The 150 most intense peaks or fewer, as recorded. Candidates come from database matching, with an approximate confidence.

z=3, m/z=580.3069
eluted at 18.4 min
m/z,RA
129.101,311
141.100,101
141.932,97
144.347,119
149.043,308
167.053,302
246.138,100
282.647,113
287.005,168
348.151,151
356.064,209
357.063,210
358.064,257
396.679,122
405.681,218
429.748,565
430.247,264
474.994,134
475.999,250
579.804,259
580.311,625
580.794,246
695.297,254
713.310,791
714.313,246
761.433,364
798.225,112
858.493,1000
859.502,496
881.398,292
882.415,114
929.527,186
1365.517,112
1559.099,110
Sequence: HSISSGSGPAPGSVSGVKK (60%); another sequence or form (40%)
Measured neutral mass: 1737.899 Da
Explained peaks: 129.101 -> y1-H2O+; 348.151 -> b8-H2O++; 396.679 -> b9-H2O++; 405.681 -> b9++; 429.748 -> y9++; 430.247 -> y9++ iso1; 695.297 -> b8-H2O+; 713.310 -> b8+; 714.313 -> b8+ iso1; 761.433 -> y8+; 858.493 -> y9+; 859.502 -> y9+ iso1; 881.398 -> b10+; 929.527 -> y10+

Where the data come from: The sample analysed here came from Arabidopsis thaliana. Digested with trypsin. Spectra were recorded on Orbitrap Exploris 480 using HCD fragmentation.